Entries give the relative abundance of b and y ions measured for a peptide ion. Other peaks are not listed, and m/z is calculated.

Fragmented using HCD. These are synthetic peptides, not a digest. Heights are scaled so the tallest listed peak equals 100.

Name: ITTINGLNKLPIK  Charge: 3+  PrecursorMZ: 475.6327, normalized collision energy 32
1. add_peak(147.11, 62) [y1]
2. add_peak(215.14, 74) [b2]
3. add_peak(260.20, 17) [y2]
4. add_peak(316.19, 2) [b3]
5. add_peak(357.25, 100) [y3]
6. add_peak(441.79, 12) [y8²⁺]
7. add_peak(470.33, 30) [y4]
8. add_peak(498.81, 56) [y9²⁺]
9. add_peak(555.36, 46) [y10²⁺]
10. add_peak(598.43, 13) [y5]
11. add_peak(600.34, 3) [b6]
12. add_peak(605.88, 55) [y11²⁺]
13. add_peak(656.40, 67) [y12²⁺]
14. add_peak(712.47, 36) [y6]
15. add_peak(825.56, 14) [y7]
16. add_peak(882.58, 41) [y8]
17. add_peak(955.56, 16) [b9]
18. add_peak(996.62, 86) [y9]
19. add_peak(1109.70, 11) [y10]
20. add_peak(1165.69, 3) [b11]

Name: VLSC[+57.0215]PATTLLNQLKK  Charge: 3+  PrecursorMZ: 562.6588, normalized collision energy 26
1. add_peak(147.11, 2) [y1]
2. add_peak(213.16, 19) [b2]
3. add_peak(275.21, 2) [y2]
4. add_peak(300.19, 2) [b3]
5. add_peak(613.88, 53) [y11²⁺]
6. add_peak(630.39, 3) [y5]
7. add_peak(693.89, 15) [y12²⁺]
8. add_peak(737.41, 100) [y13²⁺]
9. add_peak(743.48, 5) [y6]
10. add_peak(793.95, 20) [y14²⁺]
11. add_peak(856.56, 3) [y7]
12. add_peak(957.61, 4) [y8]
13. add_peak(1058.66, 3) [y9]
14. add_peak(1129.69, 1) [y10]
15. add_peak(1226.75, 12) [y11]

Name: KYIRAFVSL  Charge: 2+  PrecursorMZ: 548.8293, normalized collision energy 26
1. add_peak(132.10, 41) [y1]
2. add_peak(219.13, 78) [y2]
3. add_peak(292.17, 8) [b2]
4. add_peak(318.20, 5) [y3]
5. add_peak(390.23, 8) [b6²⁺]
6. add_peak(405.25, 2) [b3]
7. add_peak(439.77, 64) [b7²⁺]
8. add_peak(465.27, 6) [y4]
9. add_peak(483.28, 74) [b8²⁺]
10. add_peak(561.35, 6) [b4]
11. add_peak(632.39, 6) [b5]
12. add_peak(692.41, 11) [y6]
13. add_peak(779.46, 20) [b6]
14. add_peak(805.49, 52) [y7]
15. add_peak(878.52, 79) [b7]
16. add_peak(965.56, 29) [b8]
17. add_peak(968.56, 100) [y8]

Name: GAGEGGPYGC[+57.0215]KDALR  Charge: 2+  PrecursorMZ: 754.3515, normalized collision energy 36
1. add_peak(129.07, 11) [b2]
2. add_peak(175.12, 31) [y1]
3. add_peak(186.09, 20) [b3]
4. add_peak(288.20, 7) [y2]
5. add_peak(315.13, 4) [b4]
6. add_peak(359.24, 55) [y3]
7. add_peak(410.21, 7) [y7²⁺]
8. add_peak(429.17, 1) [b6]
9. add_peak(474.27, 22) [y4]
10. add_peak(491.74, 13) [y8²⁺]
11. add_peak(540.27, 51) [y9²⁺]
12. add_peak(568.78, 32) [y10²⁺]
13. add_peak(597.29, 48) [y11²⁺]
14. add_peak(602.36, 18) [y5]
15. add_peak(661.81, 7) [y12²⁺]
16. add_peak(690.32, 22) [y13²⁺]
17. add_peak(725.84, 6) [y14²⁺]
18. add_peak(762.39, 26) [y6]
19. add_peak(819.41, 100) [y7]
20. add_peak(982.48, 37) [y8]
21. add_peak(1079.53, 57) [y9]
22. add_peak(1136.55, 29) [y10]
23. add_peak(1149.46, 3) [b12]
24. add_peak(1193.57, 55) [y11]
25. add_peak(1322.62, 4) [y12]
26. add_peak(1379.64, 5) [y13]